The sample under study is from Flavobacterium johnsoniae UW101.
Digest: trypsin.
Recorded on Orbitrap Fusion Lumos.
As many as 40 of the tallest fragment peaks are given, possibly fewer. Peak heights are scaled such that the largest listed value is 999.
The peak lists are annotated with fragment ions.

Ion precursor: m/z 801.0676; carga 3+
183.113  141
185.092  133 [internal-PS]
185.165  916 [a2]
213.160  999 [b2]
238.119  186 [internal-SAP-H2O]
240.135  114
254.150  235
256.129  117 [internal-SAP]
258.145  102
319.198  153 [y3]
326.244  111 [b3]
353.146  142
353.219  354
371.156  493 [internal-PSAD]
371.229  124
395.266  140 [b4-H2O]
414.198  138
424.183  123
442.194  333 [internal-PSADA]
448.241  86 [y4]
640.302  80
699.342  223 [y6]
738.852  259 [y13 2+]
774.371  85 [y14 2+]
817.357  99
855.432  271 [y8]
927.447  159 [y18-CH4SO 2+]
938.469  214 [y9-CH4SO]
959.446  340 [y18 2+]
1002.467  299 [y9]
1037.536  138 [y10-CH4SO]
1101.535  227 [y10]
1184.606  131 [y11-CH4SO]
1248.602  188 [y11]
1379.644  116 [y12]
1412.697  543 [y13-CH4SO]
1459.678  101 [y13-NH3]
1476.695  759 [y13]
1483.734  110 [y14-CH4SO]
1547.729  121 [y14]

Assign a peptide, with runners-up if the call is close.
1. VIISAPSADAPMFVM[Oxidation]GVNHETAK (confident)

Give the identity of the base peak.
m/z 213.160 = b2; the first 2 residues (VI), charge 1+.